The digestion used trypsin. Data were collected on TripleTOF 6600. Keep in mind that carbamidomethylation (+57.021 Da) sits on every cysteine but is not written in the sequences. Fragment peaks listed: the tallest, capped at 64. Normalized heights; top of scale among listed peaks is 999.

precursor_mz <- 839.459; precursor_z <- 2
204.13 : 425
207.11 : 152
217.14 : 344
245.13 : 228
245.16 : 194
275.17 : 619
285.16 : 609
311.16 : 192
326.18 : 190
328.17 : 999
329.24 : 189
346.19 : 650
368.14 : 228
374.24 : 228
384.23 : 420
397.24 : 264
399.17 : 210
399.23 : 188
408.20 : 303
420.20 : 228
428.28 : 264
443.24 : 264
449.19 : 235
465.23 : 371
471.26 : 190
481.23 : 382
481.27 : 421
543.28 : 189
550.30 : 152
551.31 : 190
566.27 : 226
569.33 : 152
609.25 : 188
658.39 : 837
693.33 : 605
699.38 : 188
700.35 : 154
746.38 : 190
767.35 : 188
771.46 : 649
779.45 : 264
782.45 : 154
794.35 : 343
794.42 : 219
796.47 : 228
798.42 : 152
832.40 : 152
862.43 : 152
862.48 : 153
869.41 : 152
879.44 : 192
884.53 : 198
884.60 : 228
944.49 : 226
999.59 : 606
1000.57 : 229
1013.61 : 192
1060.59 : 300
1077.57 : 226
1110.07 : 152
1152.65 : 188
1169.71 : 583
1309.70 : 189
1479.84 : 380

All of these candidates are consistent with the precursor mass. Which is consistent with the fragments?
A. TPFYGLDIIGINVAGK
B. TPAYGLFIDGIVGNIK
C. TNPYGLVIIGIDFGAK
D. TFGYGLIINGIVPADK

It is A, TPFYGLDIIGINVAGK.

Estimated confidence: 0.99
Assignments:
204.13: y2
275.17: y3
328.17: b3-H2O
346.19: b3
374.24: y4
384.23: GINV internal
399.23: GLDI internal
471.26: y5-NH3
566.27: b5
658.39: y7
693.33: PFYGLD internal
771.46: y8
794.35: b7
884.53: y9
999.59: y10
1077.57: b10
1152.65: y12-NH3
1169.71: y12
1479.84: y14